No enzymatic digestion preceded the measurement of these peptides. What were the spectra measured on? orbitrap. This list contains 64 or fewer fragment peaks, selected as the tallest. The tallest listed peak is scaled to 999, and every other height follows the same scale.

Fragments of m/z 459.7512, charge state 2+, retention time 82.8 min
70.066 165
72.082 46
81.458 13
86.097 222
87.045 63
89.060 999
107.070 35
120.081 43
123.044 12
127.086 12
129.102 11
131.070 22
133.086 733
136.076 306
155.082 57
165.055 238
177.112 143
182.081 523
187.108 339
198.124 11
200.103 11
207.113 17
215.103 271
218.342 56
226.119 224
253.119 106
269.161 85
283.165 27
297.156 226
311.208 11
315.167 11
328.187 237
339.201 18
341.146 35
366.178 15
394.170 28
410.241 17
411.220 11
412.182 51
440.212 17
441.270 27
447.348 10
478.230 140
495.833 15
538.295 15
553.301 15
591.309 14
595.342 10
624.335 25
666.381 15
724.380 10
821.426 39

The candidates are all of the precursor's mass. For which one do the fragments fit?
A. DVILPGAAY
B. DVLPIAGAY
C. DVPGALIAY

Result: A, DVILPGAAY. Number of matched b and y ions: 9 for A, 6 for B and 6 for C.

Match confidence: confident
Fragment annotation: y1 +Y at 182.081, y2 +A at 253.119, y5 +PGA at 478.230, y6 +L at 591.309, b2 +DV at 215.103, b3 +I at 328.187, b4 +L at 441.270, b6 +PG at 595.342, b7 +A at 666.381, a2 at 187.108, internal PG-CO at 127.086, internal PG at 155.082, internal GAA at 200.103, internal PGA at 226.119, internal PGAA at 297.156, internal LPGA at 339.201, imm P at 70.066, imm V at 72.082, imm L/I at 86.097, imm Y at 136.076